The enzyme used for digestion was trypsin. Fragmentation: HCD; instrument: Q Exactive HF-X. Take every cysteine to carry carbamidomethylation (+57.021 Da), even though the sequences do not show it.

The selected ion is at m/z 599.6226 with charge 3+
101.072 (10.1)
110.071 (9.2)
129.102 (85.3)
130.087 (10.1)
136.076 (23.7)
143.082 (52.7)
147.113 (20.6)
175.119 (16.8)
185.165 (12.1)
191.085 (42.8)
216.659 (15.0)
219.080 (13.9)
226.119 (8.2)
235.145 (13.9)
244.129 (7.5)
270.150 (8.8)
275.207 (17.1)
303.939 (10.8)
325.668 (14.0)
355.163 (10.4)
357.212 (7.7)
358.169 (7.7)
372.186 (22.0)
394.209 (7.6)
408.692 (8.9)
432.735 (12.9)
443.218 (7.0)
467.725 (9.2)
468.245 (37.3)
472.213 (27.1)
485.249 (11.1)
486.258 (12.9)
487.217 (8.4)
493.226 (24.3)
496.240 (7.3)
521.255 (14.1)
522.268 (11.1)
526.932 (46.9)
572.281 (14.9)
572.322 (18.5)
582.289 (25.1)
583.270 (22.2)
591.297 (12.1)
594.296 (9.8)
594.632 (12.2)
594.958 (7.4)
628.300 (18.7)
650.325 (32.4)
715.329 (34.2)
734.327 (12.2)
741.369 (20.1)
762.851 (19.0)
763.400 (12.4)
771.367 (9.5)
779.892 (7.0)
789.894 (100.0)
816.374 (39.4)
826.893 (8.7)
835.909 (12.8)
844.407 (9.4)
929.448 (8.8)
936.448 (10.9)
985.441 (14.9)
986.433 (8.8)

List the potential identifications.
- SMPPAQQQITSGQMHR (0.99)

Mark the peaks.
101.072 = Q immonium; 110.071 = H immonium; 175.119 = y1; 191.085 = a2; 219.080 = b2; 358.169 = y6^2; 394.209 = internal-PPAQ; 408.692 = y7^2; 443.218 = y3; 522.268 = internal-PPAQQ; 526.932 = y14^3; 628.300 = y5; 650.325 = internal-PPAQQQ; 715.329 = y6; 741.369 = y13^2; 789.894 = y14^2; 816.374 = y7; 929.448 = y8